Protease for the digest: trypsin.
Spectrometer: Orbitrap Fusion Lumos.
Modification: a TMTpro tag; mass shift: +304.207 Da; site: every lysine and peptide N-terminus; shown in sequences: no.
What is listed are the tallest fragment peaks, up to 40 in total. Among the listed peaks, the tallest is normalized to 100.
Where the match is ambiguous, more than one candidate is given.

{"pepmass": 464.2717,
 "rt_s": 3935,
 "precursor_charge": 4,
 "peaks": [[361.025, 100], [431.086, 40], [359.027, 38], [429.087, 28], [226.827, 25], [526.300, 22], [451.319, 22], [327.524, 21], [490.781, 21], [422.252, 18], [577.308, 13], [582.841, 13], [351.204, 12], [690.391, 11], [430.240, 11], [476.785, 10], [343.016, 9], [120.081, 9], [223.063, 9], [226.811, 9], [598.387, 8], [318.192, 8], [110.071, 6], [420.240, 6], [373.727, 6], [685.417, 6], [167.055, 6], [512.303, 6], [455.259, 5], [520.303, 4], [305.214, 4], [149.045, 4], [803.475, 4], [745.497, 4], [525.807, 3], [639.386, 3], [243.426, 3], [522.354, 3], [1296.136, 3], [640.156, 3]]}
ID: N(deam)GRLPHALLFTGPR
Est. probability: 0.99
Modifications: deamidation on N1 | Chemical formula: C78[13C]7H137N23[15N]2O21 | Theoretical neutral mass: 1853.0596 Da | Precursor error: -1.0 ppm | Cleavages seen: 8 of 13 | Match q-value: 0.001 | Protein match: DNA polymerase III subunit gamma/tau (dnaX, Q6MH32) | Precursor neutral mass: 1853.058 Da | Order not fixed by the main ion series: G2-L4, T11-R14
Assigned peaks: 110.071 = imm. H; 120.081 = imm. F; 305.214 = intact tag; 327.524 = b6+++; 351.204 = b7+++; 373.727 = b4++; 420.240 = b1; 422.252 = b5++; 430.240 = y4; 490.781 = b6++; 526.300 = b7++; 577.308 = y5; 582.841 = b8++; 639.386 = b9++; 690.391 = y6; 803.475 = y7